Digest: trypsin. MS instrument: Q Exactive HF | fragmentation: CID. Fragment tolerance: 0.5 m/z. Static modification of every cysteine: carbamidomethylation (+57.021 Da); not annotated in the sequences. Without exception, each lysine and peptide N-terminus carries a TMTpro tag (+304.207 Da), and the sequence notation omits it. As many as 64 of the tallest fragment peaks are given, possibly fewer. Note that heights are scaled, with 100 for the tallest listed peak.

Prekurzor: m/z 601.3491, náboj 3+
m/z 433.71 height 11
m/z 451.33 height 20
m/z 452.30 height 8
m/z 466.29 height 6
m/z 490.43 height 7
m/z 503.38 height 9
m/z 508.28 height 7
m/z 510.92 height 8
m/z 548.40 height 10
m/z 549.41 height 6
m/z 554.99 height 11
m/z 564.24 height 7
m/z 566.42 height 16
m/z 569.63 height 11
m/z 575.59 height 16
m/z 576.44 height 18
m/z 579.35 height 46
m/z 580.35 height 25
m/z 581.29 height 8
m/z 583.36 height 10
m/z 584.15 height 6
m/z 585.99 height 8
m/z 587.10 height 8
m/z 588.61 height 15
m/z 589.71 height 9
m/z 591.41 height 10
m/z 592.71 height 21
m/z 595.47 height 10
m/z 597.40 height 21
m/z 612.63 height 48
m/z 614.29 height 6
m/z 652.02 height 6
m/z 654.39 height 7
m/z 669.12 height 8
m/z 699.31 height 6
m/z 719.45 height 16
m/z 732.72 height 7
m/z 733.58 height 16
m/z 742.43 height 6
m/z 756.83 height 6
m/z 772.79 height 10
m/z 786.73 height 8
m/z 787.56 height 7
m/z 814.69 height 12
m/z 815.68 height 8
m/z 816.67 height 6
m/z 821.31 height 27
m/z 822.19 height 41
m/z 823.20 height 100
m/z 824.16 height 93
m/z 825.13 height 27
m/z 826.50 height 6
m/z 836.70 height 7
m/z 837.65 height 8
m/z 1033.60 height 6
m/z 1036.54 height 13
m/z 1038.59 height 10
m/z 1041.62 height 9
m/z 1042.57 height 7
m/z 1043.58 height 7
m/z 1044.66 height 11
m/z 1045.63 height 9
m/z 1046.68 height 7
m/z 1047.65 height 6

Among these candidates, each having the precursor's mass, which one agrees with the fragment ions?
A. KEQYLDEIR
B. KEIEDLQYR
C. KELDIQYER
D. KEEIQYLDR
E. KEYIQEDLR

B, i.e. KEIEDLQYR. How many b and y ions does each candidate match? 3 for A, 10 for B, 5 for C, 5 for D and 2 for E.

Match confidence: 95%
Fragment ions: 823.20 = y(6); 612.63 = b(5)++; 579.35 = y(4); 814.69 = b(8)++; 433.71 = b(2)++; 554.99 = b(4)++; 595.47 = parent-H2O+++; 669.12 = b(6)++; 490.43 = b(3)++; 466.29 = y(3)